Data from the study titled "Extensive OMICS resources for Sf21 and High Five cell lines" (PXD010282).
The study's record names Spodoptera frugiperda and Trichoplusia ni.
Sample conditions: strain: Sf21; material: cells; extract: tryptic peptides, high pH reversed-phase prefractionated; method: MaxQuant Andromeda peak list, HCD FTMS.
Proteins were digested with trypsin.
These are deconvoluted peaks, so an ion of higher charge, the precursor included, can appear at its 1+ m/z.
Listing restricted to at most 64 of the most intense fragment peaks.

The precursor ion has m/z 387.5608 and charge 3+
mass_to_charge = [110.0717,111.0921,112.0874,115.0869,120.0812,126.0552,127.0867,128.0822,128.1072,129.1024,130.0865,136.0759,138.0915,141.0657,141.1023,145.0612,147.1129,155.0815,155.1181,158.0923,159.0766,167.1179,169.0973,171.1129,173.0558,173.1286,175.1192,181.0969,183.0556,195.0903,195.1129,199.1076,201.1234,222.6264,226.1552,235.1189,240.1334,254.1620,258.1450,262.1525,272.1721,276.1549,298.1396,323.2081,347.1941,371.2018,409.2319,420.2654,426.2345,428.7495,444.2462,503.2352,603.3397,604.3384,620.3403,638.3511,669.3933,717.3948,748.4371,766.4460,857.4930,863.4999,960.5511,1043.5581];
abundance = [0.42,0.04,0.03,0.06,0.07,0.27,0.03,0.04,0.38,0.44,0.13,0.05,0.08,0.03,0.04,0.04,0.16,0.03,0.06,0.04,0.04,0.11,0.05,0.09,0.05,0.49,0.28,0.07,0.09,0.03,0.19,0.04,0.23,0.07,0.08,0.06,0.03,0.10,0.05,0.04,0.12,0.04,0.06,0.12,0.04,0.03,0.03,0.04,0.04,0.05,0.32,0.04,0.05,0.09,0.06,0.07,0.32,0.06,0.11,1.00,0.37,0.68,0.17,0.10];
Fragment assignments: 147.1129 is y1 +K, 276.1549 is y2 +E, 347.1941 is y3 +A, 444.2462 is y4 +P, 222.6264 is y4^2+, 669.3933 is y6 +PK, 766.4460 is y7 +P, 863.4999 is y8 +P, 960.5511 is y9 +P, 201.1234 is b2 +VT, 129.1024 is y1-H2O, 130.0865 is y1-NH3, 258.1450 is y2-H2O, 426.2345 is y4-H2O, 748.4371 is y7-H2O, 173.1286 is a2, 141.1023 is int(PA-CO), 167.1179 is int(PP-CO), 169.0973 is int(PA), 171.1129 is int(TP-CO), 181.0969 is int(TP-H2O), 195.1129 is int(PP), 199.1076 is int(TP), 226.1552 is int(PK), 298.1396 is int(PAE), 323.2081 is int(PPK), 620.3403 is int(PPKPAE)
Leading candidate: VTPPPPKPAEK - 99%
Chemical formula: C54H89N13O15 | Precursor mass error: +0.4 ppm | Matched intensity: 60% | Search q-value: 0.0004 | Precursor neutral mass: 1159.661 Da